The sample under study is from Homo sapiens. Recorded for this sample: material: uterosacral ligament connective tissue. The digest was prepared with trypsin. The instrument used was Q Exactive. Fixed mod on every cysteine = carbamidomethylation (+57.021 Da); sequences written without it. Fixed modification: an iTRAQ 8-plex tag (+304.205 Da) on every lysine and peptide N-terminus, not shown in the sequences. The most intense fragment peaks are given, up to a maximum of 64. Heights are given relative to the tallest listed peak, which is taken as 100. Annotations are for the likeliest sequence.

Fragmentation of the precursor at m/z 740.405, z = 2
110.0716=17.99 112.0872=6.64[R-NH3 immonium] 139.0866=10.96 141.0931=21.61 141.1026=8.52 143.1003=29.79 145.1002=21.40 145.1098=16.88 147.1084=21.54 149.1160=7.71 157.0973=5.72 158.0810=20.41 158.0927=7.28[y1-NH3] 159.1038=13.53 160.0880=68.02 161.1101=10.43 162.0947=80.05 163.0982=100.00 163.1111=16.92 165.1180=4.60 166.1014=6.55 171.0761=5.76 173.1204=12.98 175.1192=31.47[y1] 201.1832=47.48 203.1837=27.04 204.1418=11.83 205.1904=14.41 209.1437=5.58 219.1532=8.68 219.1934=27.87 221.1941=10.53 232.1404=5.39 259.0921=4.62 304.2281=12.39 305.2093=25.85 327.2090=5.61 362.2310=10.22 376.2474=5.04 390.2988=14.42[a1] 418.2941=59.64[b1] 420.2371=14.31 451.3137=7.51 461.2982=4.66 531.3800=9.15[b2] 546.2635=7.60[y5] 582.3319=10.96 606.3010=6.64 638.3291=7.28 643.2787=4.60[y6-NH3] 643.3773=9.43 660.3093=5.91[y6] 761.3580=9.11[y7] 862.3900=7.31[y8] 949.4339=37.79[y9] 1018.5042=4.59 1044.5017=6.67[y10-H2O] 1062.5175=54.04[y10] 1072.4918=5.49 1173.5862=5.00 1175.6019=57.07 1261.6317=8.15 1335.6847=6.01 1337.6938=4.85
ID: IISTTNGGQER - secure, 99%
Chemical formula: C54[13C]7H106N19[15N]O22 | Calculated monoisotopic mass: 1478.7996 Da | Share of listed intensity explained: 23% | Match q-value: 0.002 | Residues whose order the peaks leave open: G7-E10